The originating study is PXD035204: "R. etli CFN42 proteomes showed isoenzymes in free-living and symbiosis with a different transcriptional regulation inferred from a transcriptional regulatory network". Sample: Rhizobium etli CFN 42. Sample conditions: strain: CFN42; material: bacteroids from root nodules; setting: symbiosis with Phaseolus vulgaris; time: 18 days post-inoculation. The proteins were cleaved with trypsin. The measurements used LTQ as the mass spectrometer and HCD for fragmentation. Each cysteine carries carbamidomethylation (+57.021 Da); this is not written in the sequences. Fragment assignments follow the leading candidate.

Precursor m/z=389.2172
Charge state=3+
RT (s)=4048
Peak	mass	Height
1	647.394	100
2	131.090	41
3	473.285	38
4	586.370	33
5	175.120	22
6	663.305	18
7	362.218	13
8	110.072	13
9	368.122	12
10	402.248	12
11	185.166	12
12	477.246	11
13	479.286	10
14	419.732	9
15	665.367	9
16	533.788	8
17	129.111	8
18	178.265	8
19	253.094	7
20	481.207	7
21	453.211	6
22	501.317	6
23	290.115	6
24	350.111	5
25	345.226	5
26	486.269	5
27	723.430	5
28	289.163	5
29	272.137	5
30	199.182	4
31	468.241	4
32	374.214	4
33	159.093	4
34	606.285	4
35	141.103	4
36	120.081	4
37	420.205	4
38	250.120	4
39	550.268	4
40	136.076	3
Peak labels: y1+ +R 175.120; y2+ +N 289.163; y3+ +I 402.248; y4+ +A 473.285; y5+ +L 586.370; y6+ +H 723.430; y6++ 362.218; y7++ +D 419.732; y8++ +D 477.246; y9++ +L 533.788; y2-NH3+ 272.137; y8-H2O++ 468.241; a2+ 185.166; int. DDH 368.122; int. LDDH 481.207; immonium H 110.072
Peptide matches:
1. VLDDHLAINR - secure
Mass error: +4.0 ppm | Explained intensity: 43% | Bonds covered: 9 of 9 | From protein: Glutathione S-transferase protein (gstch5, Q2KBA4) | Organism: Rhizobium etli | Measured neutral mass: 1164.630 Da | Stretches of unproven order: none